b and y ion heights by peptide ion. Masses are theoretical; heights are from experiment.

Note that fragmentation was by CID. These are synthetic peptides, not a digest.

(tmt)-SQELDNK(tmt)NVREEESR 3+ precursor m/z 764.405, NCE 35
(262.151 270) y2,(317.202 20) b1,(391.194 50) y3,(445.261 30) b2,(452.728 20) y7 2+,
(520.236 70) y4,(574.303 140) b3,(637.361 10) b7 2+,(649.279 50) y5,(687.387 90) b4,
(694.383 20) b8 2+,(743.917 470) b9 2+,(745.400 850) y10 2+,(802.414 760) b5,(802.913 270) y11 2+,
(805.380 30) y6,(821.967 60) b10 2+,(859.455 110) y12 2+,(886.489 100) b11 2+,(916.457 20) b6,
(923.976 40) y13 2+,(951.010 330) b12 2+,(988.006 10) y14 2+,(1015.531 1000) b13 2+,(1018.491 10) y8,
(1059.047 60) b14 2+

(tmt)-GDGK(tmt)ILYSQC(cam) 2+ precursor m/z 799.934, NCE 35
(287.192 40) b1,(307.107 20) y2,(394.139 70) y3,(402.219 370) b2,(459.240 30) b3,
(465.295 180) b5 2+,(521.837 510) b6 2+,(557.202 30) y4,(570.818 30) y7 2+,(599.329 20) y8 2+,
(603.368 420) b7 2+,(646.884 270) b8 2+,(656.842 20) y9 2+,(670.286 40) y5,(710.914 1000) b9 2+,
(783.371 90) y6,(816.498 100) b4,(929.582 120) b5,(1042.666 180) b6,(1140.628 10) y7,
(1197.650 460) y8,(1205.729 130) b7,(1292.761 50) b8,(1312.677 20) y9,(1420.820 10) b9

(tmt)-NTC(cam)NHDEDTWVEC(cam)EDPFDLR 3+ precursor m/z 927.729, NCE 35
(288.203 90) y2,(344.213 30) b1,(403.230 30) y3,(428.700 20) b5 2+,(445.261 30) b2,
(446.214 10) y7 2+,(486.214 200) b6 2+,(550.735 170) b7 2+,(590.751 30) y9 2+,(605.291 40) b3,
(608.249 430) b8 2+,(647.351 910) y5,(658.772 280) b9 2+,(719.334 80) b4,(733.324 20) y11 2+,
(751.812 360) b10 2+,(762.378 240) y6,(783.848 40) y12 2+,(801.346 500) b11 2+,(841.362 20) y13 2+,
(856.393 130) b5,(865.868 590) b12 2+,(891.421 280) y7,(905.883 200) y14 2+,(945.883 100) b13 2+,
(963.397 20) y15 2+,(971.420 50) b6,(1010.404 240) b14 2+,(1031.926 20) y16 2+,(1051.451 330) y8,
(1067.918 1000) b15 2+,(1100.463 30) b7,(1116.444 20) b16 2+,(1180.494 530) y9,(1189.978 100) b17 2+,
(1215.490 80) b8,(1247.492 410) b18 2+,(1279.562 440) y10,(1304.034 150) b19 2+,(1316.537 50) b9,
(1465.642 90) y11,(1502.617 20) b10,(1566.689 70) y12,(1601.685 40) b11,(1681.716 20) y13,
(1730.728 10) b12,(1925.786 10) y15

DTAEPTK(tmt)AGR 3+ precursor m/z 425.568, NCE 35
(175.119 70) y1,(217.082 150) b2,(232.140 30) y2,(288.119 50) b3,(303.178 100) y3,
(330.721 40) y4 2+,(381.245 80) y5 2+,(417.162 460) b4,(429.772 310) y6 2+,(486.764 60) b7 2+,
(494.293 560) y7 2+,(514.214 30) b5,(522.282 40) b8 2+,(529.811 1000) y8 2+,(550.793 50) b9 2+,
(580.335 20) y9 2+

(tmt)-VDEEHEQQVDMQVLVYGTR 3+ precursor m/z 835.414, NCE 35
(329.239 103) b1,(333.188 77) y3,(420.208 256) b5 2+,(444.266 359) b2,(484.730 333) b6 2+,
(496.251 539) y4,(533.789 51) y9 2+,(548.759 564) b7 2+,(573.308 385) b3,(591.303 77) y10 2+,
(595.320 385) y5,(612.788 590) b8 2+,(640.837 51) y11 2+,(662.323 487) b9 2+,(702.351 154) b4,
(708.404 487) y6,(719.836 1000) b10 2+,(768.896 26) y13 2+,(785.356 513) b11 2+,(807.472 487) y7,
(849.386 615) b12 2+,(898.920 282) b13 2+,(901.946 103) y15 2+,(935.531 359) y8,(955.462 564) b14 2+,
(966.468 154) y16 2+,(968.452 256) b6,(1004.996 590) b15 2+,(1066.571 282) y9,(1086.528 205) b16 2+,
(1088.502 77) y18 2+,(1096.511 77) b7,(1115.038 128) b17 2+,(1165.562 231) b18 2+,(1181.598 461) y10,
(1224.569 26) b8,(1280.667 256) y11,(1323.638 26) b9,(1408.725 26) y12,(1438.665 26) b10,
(1665.827 51) y14

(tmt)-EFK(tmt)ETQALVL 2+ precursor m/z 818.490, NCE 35
(547.318 10) b5 2+,(611.348 50) b6 2+,(646.866 350) b7 2+,(703.408 790) b8 2+,(752.942 1000) b9 2+,
(992.582 10) b4

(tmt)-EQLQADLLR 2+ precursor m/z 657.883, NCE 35
(288.203 20) y2,(359.213 120) b1,(401.287 790) y3,(487.271 150) b2,(516.314 30) y4,
(587.351 50) y5,(600.355 120) b3,(715.410 70) y6,(728.414 120) b4,(799.451 80) b5,
(828.494 70) y7,(914.478 1000) b6,(956.552 130) y8,(1027.562 180) b7,(1140.646 140) b8

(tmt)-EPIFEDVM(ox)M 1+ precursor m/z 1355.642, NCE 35
(456.266 20) b2,(569.350 110) b3,(716.418 110) b4,(787.300 20) y6,(845.461 220) b5,
(960.488 1000) b6,(997.437 230) y8,(1059.556 650) b7,(1206.591 210) b8

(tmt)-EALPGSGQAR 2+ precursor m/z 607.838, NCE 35
(175.119 30) y1,(359.213 250) b1,(430.250 430) b2,(431.236 40) y4,(518.268 20) y5,
(543.334 960) b3,(575.290 50) y6,(640.387 10) b4,(672.342 1000) y7,(697.408 70) b5,
(784.440 70) b6,(785.426 220) y8,(841.462 50) b7,(856.464 380) y9,(969.520 130) b8,
(1040.557 130) b9

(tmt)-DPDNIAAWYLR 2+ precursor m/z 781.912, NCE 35
(288.203 20) y2,(345.197 580) b1,(442.250 20) b2,(451.266 30) y3,(557.277 570) b3,
(637.346 60) y4,(671.320 150) b4,(708.383 70) y5,(784.404 30) b5,(855.441 150) b6,
(892.504 50) y7,(926.478 300) b7,(1006.547 740) y8,(1112.557 110) b8,(1121.574 20) y9,
(1218.627 1000) y10,(1275.621 90) b9,(1388.705 70) b10

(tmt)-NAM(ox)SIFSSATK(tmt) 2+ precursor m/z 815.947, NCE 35
(344.213 270) b1,(376.276 420) y1,(415.250 290) b2,(477.323 350) y2,(491.792 10) y7 2+,
(535.308 10) y8 2+,(548.361 190) y3,(562.286 130) b3,(635.393 400) y4,(644.344 70) y10 2+,
(649.318 150) b4,(722.425 480) y5,(762.402 520) b5,(869.493 1000) y6,(909.470 230) b6,
(982.577 330) y7,(996.502 200) b7,(1069.609 430) y8,(1083.534 60) b8,(1154.571 110) b9,
(1216.645 120) y9,(1255.619 120) b10,(1287.682 130) y10

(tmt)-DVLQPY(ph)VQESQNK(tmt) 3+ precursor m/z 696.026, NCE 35
(309.692 30) y3 2+,(345.197 70) b1,(353.208 50) y4 2+,(376.276 410) y1,(417.730 30) y5 2+,
(444.266 50) b2,(481.759 50) y6 2+,(490.319 450) y2,(531.293 90) y7 2+,(557.350 140) b3,
(618.377 230) y3,(652.808 160) y8 2+,(685.408 1000) b4,(701.334 20) y9 2+,(705.409 270) y4,
(765.364 60) y10 2+,(782.461 20) b5,(834.452 170) y5,(871.440 50) y12 2+,(962.510 40) y6,
(1025.491 110) b6,(1061.579 20) y7,(1124.559 170) b7,(1252.618 90) b8,(1381.660 30) b9,
(1468.692 10) b10